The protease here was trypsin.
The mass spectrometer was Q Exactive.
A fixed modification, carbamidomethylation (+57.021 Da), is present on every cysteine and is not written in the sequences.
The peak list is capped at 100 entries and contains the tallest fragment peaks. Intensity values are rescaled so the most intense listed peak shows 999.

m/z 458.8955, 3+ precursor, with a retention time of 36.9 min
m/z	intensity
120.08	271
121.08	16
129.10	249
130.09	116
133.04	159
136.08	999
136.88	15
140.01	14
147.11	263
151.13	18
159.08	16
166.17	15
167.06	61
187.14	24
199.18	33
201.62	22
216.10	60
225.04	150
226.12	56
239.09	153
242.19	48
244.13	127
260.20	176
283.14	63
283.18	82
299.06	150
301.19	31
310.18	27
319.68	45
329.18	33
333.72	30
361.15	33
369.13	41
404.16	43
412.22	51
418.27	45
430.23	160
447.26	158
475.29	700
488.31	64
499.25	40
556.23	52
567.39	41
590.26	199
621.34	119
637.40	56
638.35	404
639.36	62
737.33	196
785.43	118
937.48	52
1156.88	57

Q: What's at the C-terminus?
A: Lysine [K].

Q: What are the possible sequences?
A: KDSVCFYGGTLK (99%)

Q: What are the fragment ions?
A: y1 = 147.11; y2 = 260.20; y4 = 418.27; y5 = 475.29; y6 = 638.35; y6 2+ = 319.68; y7 = 785.43; b2 = 244.13; b4 = 430.23; b5 = 590.26; b6 = 737.33; y1-H2O = 129.10; y1-NH3 = 130.09; y2-H2O = 242.19; b2-H2O = 226.12; b4-H2O = 412.22; int GT = 159.08; int GGT = 216.10; int GGTL = 329.18; imm. C(cam) = 133.04; imm. Y = 136.08

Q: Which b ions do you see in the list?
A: b2, b4, b5 and b6.

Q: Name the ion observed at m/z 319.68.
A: That peak, m/z 319.68, is y6 2+: the last 6 residues (YGGTLK), charge 2+.

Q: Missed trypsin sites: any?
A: No cut occurred after K1, so the count is 1.